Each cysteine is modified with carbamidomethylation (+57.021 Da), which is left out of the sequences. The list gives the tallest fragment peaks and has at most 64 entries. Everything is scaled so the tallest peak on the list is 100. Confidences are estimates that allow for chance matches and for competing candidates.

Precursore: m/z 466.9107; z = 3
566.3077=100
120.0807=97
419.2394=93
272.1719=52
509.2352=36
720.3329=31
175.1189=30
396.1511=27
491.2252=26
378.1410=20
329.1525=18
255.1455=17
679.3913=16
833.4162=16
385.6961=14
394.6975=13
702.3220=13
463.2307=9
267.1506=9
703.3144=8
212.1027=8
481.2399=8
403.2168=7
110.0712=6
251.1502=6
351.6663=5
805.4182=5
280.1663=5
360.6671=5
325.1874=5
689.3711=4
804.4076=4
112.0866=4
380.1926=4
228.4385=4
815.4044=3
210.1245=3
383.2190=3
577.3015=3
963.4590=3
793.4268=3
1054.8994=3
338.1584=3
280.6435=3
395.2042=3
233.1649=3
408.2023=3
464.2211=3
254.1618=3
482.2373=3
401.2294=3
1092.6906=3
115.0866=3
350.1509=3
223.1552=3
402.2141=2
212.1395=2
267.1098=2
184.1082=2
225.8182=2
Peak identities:
y1	175.1189
y2	272.1719
y3	419.2394
y3^2	210.1245
y4	566.3077
y5	679.3913
b3	396.1511
b4	509.2352
b6	720.3329
b6^2	360.6671
b7	833.4162
y2-H2O	254.1618
y2-NH3	255.1455
y3-H2O	401.2294
y3-NH3	402.2141
b3-H2O	378.1410
b4-H2O	491.2252
b6-H2O	702.3220
b6-H2O^2	351.6663
b7-H2O	815.4044
b7-H2O^2	408.2023
b8-NH3	963.4590
a4	481.2399
a7	805.4182
int(PN-CO)	184.1082
int(PN)	212.1027
int(HL-CO)	223.1552
int(HL)	251.1502
int(EH)	267.1098
int(LPN)	325.1874
int(EHL)	380.1926
immonium H	110.0712
immonium R-NH3	112.0866
immonium F	120.0807
Interpretation: EEHLPNLFFPR
How sure: near certain
Modified residues: none
Calculated monoisotopic mass: 1397.7092 Da
Cleavages seen: 7 of 10
Stretches of unproven order: E1-H3, P5-N6

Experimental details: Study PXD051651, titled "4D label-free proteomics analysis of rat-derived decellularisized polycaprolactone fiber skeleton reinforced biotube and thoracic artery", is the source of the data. The sample analysed here came from Rattus norvegicus. Cleavage enzyme: trypsin. MS2 spectra: HCD, acquired on Orbitrap Fusion.